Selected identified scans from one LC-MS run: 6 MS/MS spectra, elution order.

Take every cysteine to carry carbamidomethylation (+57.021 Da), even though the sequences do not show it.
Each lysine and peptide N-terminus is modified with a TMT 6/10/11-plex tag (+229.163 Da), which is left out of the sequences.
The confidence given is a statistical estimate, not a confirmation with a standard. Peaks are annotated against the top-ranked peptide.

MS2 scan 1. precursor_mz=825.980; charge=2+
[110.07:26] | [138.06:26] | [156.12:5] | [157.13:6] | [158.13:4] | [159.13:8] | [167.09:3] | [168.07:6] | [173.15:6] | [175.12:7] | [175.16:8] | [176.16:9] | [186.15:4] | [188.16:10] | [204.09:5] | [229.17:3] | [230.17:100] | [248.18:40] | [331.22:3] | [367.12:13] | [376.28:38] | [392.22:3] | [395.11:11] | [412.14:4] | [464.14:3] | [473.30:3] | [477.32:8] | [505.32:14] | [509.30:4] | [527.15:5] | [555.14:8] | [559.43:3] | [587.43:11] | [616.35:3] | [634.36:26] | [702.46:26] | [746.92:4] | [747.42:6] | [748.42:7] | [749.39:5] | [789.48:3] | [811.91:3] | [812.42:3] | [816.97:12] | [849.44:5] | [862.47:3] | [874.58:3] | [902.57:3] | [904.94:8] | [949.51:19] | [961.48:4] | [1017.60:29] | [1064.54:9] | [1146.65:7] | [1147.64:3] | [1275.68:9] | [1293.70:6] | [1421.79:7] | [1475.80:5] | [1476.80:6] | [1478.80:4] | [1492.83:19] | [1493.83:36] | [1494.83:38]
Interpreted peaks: 376.28 -> y1 +K | 505.32 -> y2 +E | 634.36 -> y3 +E | 749.39 -> y4 +D | 862.47 -> y5 +L | 949.51 -> y6 +S | 1064.54 -> y7 +D | 587.43 -> b1 +K | 702.46 -> b2 +D | 789.48 -> b3 +S | 902.57 -> b4 +L | 1017.60 -> b5 +D | 509.30 -> b5++ | 1146.65 -> b6 +E | 1275.68 -> b7 +E | 616.35 -> y3-H2O | 559.43 -> a1 | 874.58 -> a4 | 816.97 -> parent-H2O++ | 230.17 -> cleaved tag
Candidate: KDSLDEEK
Confidence: 0.99
Chemical formula: C63[13C]12H126N13[15N]3O24; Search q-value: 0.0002; Precursor neutral mass: 1649.945 Da

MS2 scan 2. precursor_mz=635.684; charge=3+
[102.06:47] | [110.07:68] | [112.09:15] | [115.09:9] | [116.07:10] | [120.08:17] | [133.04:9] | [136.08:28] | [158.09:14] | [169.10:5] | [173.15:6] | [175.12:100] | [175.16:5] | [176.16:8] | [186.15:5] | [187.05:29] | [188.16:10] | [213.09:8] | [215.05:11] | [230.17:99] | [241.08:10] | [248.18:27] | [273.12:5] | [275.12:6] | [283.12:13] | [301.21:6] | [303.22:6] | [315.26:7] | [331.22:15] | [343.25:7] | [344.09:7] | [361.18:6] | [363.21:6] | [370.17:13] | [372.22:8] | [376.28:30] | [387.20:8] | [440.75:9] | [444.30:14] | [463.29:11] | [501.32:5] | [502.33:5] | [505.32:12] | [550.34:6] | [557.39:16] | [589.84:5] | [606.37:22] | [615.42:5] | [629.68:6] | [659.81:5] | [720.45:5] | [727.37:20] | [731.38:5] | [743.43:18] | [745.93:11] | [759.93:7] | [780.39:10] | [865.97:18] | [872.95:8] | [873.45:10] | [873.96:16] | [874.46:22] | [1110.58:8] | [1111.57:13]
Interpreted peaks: 175.12 -> y1 +R | 387.20 -> y3 +PD | 727.37 -> y7 | 731.38 -> y14++ | 331.22 -> b1 +T | 444.30 -> b2 +I | 557.39 -> b3 +I | 720.45 -> b4 +Y | 589.84 -> b9++ | 759.93 -> b13++ | 865.97 -> b15++ +PD | 158.09 -> y1-NH3 | 273.12 -> y2-NH3 | 370.17 -> y3-NH3 | 1110.58 -> y11-H2O | 303.22 -> a1 | 629.68 -> parent-H2O+++ | 112.09 -> R-NH3 immonium | 136.08 -> Y immonium | 230.17 -> cleaved tag
Candidate: TIIYGSTGRPSGVPDR
Confidence: 0.90
Chemical formula: C80[13C]4H138N23[15N]O26; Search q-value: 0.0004; Precursor neutral mass: 1904.030 Da

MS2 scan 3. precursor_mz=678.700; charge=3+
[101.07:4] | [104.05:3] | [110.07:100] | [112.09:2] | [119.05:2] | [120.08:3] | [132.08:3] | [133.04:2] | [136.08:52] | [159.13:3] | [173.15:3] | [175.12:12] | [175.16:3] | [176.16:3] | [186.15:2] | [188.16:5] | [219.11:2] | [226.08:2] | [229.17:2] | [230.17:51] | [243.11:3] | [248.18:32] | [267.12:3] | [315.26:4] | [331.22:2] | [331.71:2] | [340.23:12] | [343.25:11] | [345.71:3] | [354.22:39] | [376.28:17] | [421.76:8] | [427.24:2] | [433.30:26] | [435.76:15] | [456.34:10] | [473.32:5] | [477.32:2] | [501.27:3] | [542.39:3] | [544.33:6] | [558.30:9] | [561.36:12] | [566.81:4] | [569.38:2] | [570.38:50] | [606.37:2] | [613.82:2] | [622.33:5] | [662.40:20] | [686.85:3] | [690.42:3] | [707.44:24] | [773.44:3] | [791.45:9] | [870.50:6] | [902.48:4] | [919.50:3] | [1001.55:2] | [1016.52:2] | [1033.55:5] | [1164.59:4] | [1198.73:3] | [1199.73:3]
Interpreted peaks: 376.28 -> y1 +K | 433.30 -> y2 +G | 561.36 -> y3 +Q | 662.40 -> y4 +T | 791.45 -> y5 +E | 919.50 -> y6 +Q | 1033.55 -> y7 +N | 1164.59 -> y8 +M | 343.25 -> b1 +L | 456.34 -> b2 +I | 570.38 -> b3 +N | 707.44 -> b4 +H | 354.22 -> b4++ | 870.50 -> b5 +Y | 435.76 -> b5++ | 1001.55 -> b6 +M | 501.27 -> b6++ | 558.30 -> b7++ +N | 622.33 -> b8++ +Q | 686.85 -> b9++ +E | 544.33 -> y3-NH3 | 773.44 -> y5-H2O | 902.48 -> y6-NH3 | 1016.52 -> y7-NH3 | 690.42 -> b4-NH3 | 345.71 -> b4-NH3++ | 427.24 -> b5-NH3++ | 613.82 -> b8-NH3++ | 315.26 -> a1 | 542.39 -> a3 | 243.11 -> internal NQ | 101.07 -> Q immonium | 104.05 -> M immonium | 110.07 -> H immonium | 136.08 -> Y immonium | 230.17 -> cleaved tag
Candidate: LINHYMNQETQGK
Confidence: 0.99
Chemical formula: C83[13C]8H146N22[15N]2O26S; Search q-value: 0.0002; Precursor neutral mass: 2033.078 Da

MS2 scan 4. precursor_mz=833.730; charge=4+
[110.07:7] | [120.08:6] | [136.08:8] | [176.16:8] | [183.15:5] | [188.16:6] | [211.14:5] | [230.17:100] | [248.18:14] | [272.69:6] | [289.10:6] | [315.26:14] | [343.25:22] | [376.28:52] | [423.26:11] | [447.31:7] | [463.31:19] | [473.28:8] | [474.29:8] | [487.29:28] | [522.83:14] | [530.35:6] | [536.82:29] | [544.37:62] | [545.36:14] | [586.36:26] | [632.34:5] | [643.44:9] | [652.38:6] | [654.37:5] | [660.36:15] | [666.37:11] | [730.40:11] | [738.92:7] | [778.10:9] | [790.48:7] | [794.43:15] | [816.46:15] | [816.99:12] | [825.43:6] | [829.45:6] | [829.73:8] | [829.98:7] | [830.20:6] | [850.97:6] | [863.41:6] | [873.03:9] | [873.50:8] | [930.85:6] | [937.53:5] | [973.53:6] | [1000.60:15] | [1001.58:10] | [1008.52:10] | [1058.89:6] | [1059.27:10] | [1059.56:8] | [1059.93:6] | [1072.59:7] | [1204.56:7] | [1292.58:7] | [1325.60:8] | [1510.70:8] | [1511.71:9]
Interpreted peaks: 376.28 -> y1 +K | 447.31 -> y2 +A | 544.37 -> y3 +P | 272.69 -> y3++ | 643.44 -> y4 +V | 873.03 -> y12++ | 423.26 -> b3++ +KEE | 487.29 -> b4++ +Q | 536.82 -> b5++ +V | 586.36 -> b6++ +V | 666.37 -> b7++ +C | 730.40 -> b8++ +Q | 794.43 -> b9++ +Q | 850.97 -> b10++ +L | 778.10 -> b14+++ | 1072.59 -> y15-NH3++ | 632.34 -> internal GCGK | 120.08 -> F immonium | 230.17 -> cleaved tag
Candidate: KEEQVVCQQLGCGKPIFVPAK
Confidence: 0.99
Chemical formula: C138[13C]16H255N33[15N]4O39S2; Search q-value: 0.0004; Precursor neutral mass: 3330.891 Da

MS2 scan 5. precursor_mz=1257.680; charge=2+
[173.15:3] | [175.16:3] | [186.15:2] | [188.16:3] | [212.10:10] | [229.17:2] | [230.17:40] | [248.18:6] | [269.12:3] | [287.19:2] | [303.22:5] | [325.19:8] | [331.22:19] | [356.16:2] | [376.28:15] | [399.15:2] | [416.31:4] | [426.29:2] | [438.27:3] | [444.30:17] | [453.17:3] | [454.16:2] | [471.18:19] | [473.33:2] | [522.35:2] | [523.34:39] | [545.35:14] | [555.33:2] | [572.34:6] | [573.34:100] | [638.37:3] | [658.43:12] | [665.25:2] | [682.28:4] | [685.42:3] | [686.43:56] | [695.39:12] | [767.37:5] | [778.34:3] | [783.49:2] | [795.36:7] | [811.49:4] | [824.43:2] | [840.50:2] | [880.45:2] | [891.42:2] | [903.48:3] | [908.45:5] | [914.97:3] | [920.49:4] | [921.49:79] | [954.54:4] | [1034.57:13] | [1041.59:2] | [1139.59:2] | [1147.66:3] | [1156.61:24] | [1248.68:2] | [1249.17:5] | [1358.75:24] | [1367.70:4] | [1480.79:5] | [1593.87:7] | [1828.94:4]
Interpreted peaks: 376.28 -> y1 +K | 523.34 -> y2 +F | 638.37 -> y3 +D | 695.39 -> y4 +G | 824.43 -> y5 +E | 921.49 -> y6 +P | 1034.57 -> y7 +I | 1147.66 -> y8 +I | 1358.75 -> y10 +PN | 1828.94 -> y15 | 914.97 -> y15++ | 331.22 -> b1 +T | 444.30 -> b2 +L | 573.34 -> b3 +E | 686.43 -> b4 +I | 783.49 -> b5 +P | 840.50 -> b6 +G | 954.54 -> b7 +N | 1041.59 -> b8 +S | 1156.61 -> b9 +D | 1367.70 -> b11 +PN | 1480.79 -> b12 +I | 1593.87 -> b13 +I | 903.48 -> y6-H2O | 426.29 -> b2-H2O | 555.33 -> b3-H2O | 1139.59 -> b9-NH3 | 303.22 -> a1 | 416.31 -> a2 | 545.35 -> a3 | 658.43 -> a4 | 1248.68 -> parent-H2O++ | 1249.17 -> parent-NH3++ | 212.10 -> internal PN | 269.12 -> internal PGN | 325.19 -> internal PNI | 356.16 -> internal PGNS | 399.15 -> internal PEGD | 438.27 -> internal PNII | 471.18 -> internal PGNSD | 230.17 -> cleaved tag
Candidate: TLEIPGNSDPNIIPEGDFK
Confidence: 0.99
Chemical formula: C107[13C]8H182N24[15N]2O36; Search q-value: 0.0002; Precursor neutral mass: 2513.345 Da

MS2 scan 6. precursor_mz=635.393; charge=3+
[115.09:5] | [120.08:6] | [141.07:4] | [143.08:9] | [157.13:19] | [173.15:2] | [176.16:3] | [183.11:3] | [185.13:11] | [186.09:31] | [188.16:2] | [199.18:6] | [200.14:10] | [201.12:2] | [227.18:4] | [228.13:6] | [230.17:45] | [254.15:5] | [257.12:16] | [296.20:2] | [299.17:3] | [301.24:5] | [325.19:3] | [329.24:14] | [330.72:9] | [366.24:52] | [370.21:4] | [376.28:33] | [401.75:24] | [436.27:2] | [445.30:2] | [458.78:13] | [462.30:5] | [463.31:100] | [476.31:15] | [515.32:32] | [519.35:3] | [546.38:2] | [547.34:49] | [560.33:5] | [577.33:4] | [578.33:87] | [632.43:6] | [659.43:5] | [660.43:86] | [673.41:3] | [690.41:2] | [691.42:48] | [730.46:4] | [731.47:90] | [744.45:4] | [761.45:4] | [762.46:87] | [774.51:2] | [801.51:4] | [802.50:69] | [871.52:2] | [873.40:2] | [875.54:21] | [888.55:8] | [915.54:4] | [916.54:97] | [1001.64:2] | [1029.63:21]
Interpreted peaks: 376.28 -> y1 +K | 463.31 -> y2 +S | 578.33 -> y3 +D | 691.42 -> y4 +I | 762.46 -> y5 +A | 875.54 -> y6 +I | 329.24 -> b1 +V | 476.31 -> b2 +F | 547.34 -> b3 +A | 660.43 -> b4 +L | 731.47 -> b5 +A | 802.50 -> b6 +A | 916.54 -> b7 +N | 1029.63 -> b8 +L | 445.30 -> y2-H2O | 560.33 -> y3-H2O | 673.41 -> y4-H2O | 744.45 -> y5-H2O | 301.24 -> a1 | 519.35 -> a3 | 632.43 -> a4 | 774.51 -> a6 | 888.55 -> a7 | 1001.64 -> a8 | 115.09 -> internal AA-CO | 143.08 -> internal AA | 157.13 -> internal AL-CO | 185.13 -> internal AL | 186.09 -> internal AN | 199.18 -> internal LI-CO | 200.14 -> internal NL-CO | 227.18 -> internal LI | 228.13 -> internal NL | 257.12 -> internal AAN | 299.17 -> internal ANL | 370.21 -> internal LAAN | 120.08 -> F immonium | 230.17 -> cleaved tag
Candidate: VFALAANLIAIDSK
Confidence: 0.99
Chemical formula: C83[13C]8H152N18[15N]2O23; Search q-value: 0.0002; Precursor neutral mass: 1903.157 Da

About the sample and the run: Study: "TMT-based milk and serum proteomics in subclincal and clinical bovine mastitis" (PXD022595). Source species: Bos taurus. Naturally occurring bovine mastitis was studied by quantifying milk and serum proteome changes in healthy cows, cows with subclinical mastitis and cows with clinical mastitis. Samples from individual cows were TMT sixplex labelled together with a pooled internal standard and analysed by shotgun LC-MS/MS; these runs are the serum sets. The sample: material: serum. The protease here was trypsin. Note that the instrument was Q Exactive.